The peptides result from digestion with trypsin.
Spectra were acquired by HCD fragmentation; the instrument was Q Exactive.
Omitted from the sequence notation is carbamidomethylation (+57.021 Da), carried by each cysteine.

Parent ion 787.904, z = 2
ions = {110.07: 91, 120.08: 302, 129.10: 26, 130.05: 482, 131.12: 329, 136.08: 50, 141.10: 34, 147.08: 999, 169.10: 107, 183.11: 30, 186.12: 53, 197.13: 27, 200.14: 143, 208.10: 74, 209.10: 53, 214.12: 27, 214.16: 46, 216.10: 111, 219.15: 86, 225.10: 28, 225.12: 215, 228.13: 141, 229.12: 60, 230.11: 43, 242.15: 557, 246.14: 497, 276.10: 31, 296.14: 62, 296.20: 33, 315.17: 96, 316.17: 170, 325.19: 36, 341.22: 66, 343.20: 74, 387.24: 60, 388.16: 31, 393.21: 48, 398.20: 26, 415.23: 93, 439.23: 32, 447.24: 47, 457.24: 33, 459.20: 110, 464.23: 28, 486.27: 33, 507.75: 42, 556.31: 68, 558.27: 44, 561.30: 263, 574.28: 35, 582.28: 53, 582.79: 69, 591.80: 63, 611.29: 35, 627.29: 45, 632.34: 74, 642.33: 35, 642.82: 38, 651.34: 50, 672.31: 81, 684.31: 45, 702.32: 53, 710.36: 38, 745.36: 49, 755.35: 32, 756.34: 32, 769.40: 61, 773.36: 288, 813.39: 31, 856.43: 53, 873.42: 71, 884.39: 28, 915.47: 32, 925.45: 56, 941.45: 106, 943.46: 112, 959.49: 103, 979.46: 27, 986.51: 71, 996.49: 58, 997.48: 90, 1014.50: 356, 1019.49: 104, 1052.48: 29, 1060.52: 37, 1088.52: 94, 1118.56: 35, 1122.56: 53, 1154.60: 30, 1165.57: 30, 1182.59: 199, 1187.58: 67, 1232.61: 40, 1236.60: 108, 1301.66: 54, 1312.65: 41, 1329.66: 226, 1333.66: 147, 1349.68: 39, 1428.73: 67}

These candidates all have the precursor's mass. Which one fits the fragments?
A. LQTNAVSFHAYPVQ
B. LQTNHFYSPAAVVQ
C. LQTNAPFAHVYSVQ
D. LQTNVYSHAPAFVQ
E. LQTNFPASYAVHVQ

The answer is D. b and y ion matches: 10 for A, 11 for B, 10 for C, 22 for D and 10 for E.

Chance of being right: 0.99
Peak annotations: 147.08: y_1, 246.14: y_2, 393.21: y_3, 561.30: y_5, 632.34: y_6, 769.40: y_7, 856.43: y_8, 1019.49: y_9, 1118.56: y_10, 1232.61: y_11, 1333.66: y_12, 242.15: b_2, 343.20: b_3, 457.24: b_4, 556.31: b_5, 943.46: b_8, 1014.50: b_9, 507.75: b_9(2+), 1182.59: b_11, 591.80: b_11(2+), 1329.66: b_12, 1428.73: b_13, 130.05: y_1-NH3, 228.13: y_2-H2O, 229.12: y_2-NH3, 225.12: b_2-NH3, 325.19: b_3-H2O, 439.23: b_4-H2O, 925.45: b_8-H2O, 996.49: b_9-H2O, 997.48: b_9-NH3, 1165.57: b_11-NH3, 582.79: b_11-H2O(2+), 214.16: a_2, 915.47: a_8, 986.51: a_9, 1154.60: a_11, 1301.66: a_12, 141.10: internal AP-CO, 169.10: internal AP, 186.12: internal NV-CO, 209.10: internal HA, 214.12: internal NV, 216.10: internal TN, 225.10: internal SH, 230.11: internal QT, 296.14: internal SHA, 315.17: internal TNV, 316.17: internal PAF, 388.16: internal YSH, 415.23: internal PAFV, 459.20: internal YSHA, 110.07: imm. H, 120.08: imm. F, 136.08: imm. Y